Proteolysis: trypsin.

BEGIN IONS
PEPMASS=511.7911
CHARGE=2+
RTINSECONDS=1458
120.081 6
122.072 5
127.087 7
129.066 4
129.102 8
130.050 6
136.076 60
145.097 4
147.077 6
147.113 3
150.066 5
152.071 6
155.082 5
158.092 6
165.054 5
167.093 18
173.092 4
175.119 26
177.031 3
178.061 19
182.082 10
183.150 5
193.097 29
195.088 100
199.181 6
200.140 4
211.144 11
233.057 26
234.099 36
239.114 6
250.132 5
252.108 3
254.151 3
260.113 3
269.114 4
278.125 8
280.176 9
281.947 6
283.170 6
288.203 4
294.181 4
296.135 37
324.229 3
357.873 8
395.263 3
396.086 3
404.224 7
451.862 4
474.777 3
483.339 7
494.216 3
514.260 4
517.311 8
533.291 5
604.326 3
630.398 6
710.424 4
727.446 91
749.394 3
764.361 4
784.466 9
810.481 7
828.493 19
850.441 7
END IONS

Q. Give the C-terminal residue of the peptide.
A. That is arginine (R).

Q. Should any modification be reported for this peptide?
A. None.

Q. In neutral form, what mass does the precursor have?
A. Using (m/z − 1.00728) × 2, the mass is 1021.568 Da.

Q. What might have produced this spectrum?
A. GHTPLIAASR 99%

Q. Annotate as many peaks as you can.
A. 158.092 (y1-NH3), 167.093 (a2), 175.119 (y1), 183.150 (int. PL-CO), 195.088 (b2), 211.144 (int. PL), 239.114 (int. HT), 278.125 (b3-H2O), 296.135 (b3), 324.229 (int. PLI), 395.263 (int. PLIA), 404.224 (y4), 517.311 (y5), 630.398 (y6), 710.424 (y7-NH3), 727.446 (y7), 810.481 (y8-H2O), 828.493 (y8)

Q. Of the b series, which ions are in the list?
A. b2 and b3.